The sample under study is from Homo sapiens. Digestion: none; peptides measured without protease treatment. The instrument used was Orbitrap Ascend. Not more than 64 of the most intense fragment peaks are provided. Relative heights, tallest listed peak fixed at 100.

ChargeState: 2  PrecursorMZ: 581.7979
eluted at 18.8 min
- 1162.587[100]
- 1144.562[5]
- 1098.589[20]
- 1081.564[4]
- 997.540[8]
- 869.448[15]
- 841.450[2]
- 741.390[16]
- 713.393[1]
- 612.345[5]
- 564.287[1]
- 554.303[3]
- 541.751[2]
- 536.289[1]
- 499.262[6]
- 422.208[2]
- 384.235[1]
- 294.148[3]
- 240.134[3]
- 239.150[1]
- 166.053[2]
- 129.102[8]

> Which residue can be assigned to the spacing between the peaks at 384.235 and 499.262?
The gap is 115.027, which matches aspartate (D), residue mass 115.027.

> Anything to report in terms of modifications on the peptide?
Yes, specifically oxidation on M9.

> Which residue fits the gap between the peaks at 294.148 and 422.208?
The residue mass of glutamine (Q) is 128.059, which matches the gap of 128.060.

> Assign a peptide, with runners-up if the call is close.
RVQDLEQKM(ox)
Conf.: 99%

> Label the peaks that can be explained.
166.053: y1 | 239.150: b2-NH3 | 294.148: y2 | 384.235: b3 | 422.208: y3 | 499.262: b4 | 612.345: b5 | 713.393: a6 | 741.390: b6 | 841.450: a7 | 869.448: b7 | 997.540: b8 | 1162.587: precursor

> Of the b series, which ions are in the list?
b3, b4, b5, b6, b7 and b8.